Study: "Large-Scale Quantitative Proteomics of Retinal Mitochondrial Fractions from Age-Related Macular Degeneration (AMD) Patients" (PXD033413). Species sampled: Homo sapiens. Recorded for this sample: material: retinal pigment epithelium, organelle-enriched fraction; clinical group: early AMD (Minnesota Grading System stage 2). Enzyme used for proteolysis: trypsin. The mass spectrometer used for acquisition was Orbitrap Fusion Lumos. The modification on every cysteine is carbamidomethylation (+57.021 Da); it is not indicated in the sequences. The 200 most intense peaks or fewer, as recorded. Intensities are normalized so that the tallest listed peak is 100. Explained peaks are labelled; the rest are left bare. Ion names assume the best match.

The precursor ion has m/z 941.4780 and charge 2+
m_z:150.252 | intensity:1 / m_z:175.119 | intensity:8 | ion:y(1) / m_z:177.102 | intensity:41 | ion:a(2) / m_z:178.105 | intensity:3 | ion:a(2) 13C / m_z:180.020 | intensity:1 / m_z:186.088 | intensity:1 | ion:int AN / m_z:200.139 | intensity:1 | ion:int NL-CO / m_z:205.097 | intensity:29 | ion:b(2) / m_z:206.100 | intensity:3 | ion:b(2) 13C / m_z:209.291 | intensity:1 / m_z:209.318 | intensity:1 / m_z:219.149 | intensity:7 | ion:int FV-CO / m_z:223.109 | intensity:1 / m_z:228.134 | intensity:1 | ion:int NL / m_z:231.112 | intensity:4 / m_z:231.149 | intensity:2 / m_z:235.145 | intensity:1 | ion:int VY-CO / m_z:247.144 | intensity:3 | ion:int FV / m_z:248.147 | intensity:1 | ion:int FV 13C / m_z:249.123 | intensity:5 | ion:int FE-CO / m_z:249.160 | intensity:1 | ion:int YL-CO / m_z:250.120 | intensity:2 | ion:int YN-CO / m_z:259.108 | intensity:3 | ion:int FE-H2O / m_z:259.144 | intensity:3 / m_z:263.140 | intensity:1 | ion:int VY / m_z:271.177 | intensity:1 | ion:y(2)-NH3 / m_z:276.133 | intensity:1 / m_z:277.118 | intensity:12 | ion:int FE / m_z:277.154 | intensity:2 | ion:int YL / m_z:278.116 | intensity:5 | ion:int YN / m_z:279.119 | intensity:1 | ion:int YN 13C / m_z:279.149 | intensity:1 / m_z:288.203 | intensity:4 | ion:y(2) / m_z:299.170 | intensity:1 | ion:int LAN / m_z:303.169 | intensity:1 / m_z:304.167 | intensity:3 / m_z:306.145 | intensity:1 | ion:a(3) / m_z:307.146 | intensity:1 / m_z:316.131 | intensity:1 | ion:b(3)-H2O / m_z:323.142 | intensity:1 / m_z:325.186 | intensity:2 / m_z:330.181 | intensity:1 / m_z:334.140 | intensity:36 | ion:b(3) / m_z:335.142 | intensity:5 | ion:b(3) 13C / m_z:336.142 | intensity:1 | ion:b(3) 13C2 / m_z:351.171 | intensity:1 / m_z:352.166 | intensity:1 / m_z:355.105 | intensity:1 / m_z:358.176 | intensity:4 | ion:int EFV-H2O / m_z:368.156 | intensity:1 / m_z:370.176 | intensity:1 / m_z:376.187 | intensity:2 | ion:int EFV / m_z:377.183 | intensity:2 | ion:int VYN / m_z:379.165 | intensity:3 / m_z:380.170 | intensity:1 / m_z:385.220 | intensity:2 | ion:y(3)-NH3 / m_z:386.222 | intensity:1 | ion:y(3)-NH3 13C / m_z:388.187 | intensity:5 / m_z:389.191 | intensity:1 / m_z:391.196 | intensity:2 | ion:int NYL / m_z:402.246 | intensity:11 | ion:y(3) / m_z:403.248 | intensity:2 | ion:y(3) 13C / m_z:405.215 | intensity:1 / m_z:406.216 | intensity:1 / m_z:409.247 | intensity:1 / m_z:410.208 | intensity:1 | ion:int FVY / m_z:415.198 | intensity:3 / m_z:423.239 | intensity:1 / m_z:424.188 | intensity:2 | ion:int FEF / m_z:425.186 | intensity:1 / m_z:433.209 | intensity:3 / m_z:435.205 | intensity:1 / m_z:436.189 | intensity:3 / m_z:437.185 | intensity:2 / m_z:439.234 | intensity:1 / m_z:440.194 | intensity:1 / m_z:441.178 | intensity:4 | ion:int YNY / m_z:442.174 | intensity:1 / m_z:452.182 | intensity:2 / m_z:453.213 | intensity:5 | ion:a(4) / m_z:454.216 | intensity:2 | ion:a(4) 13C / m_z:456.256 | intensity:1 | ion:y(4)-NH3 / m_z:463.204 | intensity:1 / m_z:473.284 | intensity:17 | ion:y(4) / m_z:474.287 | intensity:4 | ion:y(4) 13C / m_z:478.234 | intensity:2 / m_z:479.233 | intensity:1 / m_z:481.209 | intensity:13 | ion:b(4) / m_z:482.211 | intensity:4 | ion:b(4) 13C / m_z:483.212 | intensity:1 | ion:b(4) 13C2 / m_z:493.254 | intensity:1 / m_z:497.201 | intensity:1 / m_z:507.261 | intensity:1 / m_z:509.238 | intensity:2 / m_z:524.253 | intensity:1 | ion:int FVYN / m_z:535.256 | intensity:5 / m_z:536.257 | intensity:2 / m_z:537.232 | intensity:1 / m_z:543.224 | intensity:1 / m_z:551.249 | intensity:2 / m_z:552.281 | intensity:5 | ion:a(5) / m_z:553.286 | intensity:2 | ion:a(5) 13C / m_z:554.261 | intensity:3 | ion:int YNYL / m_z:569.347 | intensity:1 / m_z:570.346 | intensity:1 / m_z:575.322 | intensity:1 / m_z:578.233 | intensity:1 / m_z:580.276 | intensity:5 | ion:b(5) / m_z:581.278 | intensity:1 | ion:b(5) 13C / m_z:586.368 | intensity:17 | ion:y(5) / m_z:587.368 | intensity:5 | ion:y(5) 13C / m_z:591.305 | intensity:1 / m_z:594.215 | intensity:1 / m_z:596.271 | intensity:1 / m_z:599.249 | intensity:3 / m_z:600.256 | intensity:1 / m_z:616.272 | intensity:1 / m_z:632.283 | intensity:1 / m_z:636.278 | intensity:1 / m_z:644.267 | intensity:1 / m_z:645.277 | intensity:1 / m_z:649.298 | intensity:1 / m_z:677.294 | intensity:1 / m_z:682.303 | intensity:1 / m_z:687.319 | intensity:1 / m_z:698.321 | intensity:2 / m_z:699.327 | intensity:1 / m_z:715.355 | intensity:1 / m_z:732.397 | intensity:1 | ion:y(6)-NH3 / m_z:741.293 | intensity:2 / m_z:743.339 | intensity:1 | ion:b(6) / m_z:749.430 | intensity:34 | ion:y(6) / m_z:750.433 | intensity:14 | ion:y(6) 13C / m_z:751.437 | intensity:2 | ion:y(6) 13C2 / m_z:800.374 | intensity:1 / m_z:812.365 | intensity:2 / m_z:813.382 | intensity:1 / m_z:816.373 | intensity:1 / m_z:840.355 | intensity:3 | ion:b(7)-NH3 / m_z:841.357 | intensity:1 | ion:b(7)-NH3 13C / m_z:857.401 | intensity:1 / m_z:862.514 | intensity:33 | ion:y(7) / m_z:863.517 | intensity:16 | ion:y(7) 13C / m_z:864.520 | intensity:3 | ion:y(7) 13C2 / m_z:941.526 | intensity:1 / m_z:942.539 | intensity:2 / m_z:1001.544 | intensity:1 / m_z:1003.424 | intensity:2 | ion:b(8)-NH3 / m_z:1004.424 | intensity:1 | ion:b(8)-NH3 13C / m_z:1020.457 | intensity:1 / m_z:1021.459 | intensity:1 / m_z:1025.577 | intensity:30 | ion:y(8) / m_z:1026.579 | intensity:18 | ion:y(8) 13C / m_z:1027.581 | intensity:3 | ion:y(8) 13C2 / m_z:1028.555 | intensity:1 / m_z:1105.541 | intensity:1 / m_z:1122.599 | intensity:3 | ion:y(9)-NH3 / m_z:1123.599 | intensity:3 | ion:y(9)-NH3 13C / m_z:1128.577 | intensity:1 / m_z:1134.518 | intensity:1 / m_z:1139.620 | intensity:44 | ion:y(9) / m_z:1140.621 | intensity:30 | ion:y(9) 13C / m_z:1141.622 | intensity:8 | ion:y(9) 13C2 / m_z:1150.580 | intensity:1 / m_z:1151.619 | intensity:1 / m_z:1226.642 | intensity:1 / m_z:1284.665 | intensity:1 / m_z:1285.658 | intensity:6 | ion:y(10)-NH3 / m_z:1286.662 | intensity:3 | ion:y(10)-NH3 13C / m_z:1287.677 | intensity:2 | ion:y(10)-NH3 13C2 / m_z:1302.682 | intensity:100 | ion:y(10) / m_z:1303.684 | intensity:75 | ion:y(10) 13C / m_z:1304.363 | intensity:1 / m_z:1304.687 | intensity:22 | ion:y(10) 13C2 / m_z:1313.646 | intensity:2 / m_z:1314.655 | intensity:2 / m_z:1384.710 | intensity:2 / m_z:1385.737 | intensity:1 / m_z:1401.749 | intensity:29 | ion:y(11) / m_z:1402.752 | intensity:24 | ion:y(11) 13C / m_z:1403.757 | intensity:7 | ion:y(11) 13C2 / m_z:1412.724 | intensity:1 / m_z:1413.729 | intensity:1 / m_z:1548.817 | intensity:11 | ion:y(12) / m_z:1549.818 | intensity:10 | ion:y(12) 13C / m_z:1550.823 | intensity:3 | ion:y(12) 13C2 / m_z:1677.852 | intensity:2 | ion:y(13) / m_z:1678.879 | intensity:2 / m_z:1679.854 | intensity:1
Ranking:
1. GFEFVYNYLYLANLR (0.99)
Mods: none
Chemical formula: C92H128N20O23
Calculated mass: 1880.9461 Da
Precursor mass error: -2.5 ppm
Intensity explained: 87%
Bond coverage: 13 of 14
Taxon: Homo sapiens
Order not fixed by the main ion series: G1-F2